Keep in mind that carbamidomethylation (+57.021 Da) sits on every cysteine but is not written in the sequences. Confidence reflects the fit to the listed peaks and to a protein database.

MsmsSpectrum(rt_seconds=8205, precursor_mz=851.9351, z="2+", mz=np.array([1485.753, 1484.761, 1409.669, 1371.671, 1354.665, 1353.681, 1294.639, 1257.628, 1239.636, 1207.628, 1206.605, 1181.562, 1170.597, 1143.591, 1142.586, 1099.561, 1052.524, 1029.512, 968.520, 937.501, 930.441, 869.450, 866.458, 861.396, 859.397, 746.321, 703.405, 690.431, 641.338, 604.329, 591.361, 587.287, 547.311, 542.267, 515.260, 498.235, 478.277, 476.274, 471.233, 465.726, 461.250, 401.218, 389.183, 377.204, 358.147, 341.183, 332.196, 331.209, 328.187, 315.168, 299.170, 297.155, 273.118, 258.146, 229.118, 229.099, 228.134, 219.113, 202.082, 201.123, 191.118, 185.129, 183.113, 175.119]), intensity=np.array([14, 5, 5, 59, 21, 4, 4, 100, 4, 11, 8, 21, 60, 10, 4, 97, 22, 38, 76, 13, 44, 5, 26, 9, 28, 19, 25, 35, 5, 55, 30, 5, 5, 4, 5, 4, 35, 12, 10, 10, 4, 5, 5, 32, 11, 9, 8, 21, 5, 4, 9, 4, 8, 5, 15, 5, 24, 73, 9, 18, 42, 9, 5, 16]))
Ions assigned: y1 at 175.119 | y3 at 331.209 | y4 at 478.277 | y5 at 591.361 | y6 at 690.431 | y8 at 968.520 | y9 at 1099.561 | y10 at 1170.597 | y11 at 1257.628 | y12 at 1371.671 | y13 at 1484.761 | b2 at 219.113 | b3 at 332.196 | y4-NH3 at 461.250 | b5-H2O at 515.260 | b6-NH3 at 587.287 | a2 at 191.118 | internal AL at 185.129 | internal NS at 202.082 | internal LN at 228.134 | internal NSA at 273.118 | internal LNS-H2O at 297.155 | internal ALN at 299.170 | internal LNS at 315.168
Top candidate: FALNSAMDYVIFGVR
Probability: 0.99
Mods: none | Calculated monoisotopic mass: 1701.8549 Da | Matched intensity: 57% | Backbone bonds with an ion: 11 of 14 | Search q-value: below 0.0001 | Order not fixed by the main ion series: F1-A2, D8-Y9, G13-V14

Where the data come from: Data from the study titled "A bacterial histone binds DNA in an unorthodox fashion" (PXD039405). Proteolysis was carried out with trypsin. Precursor fragmentation: HCD.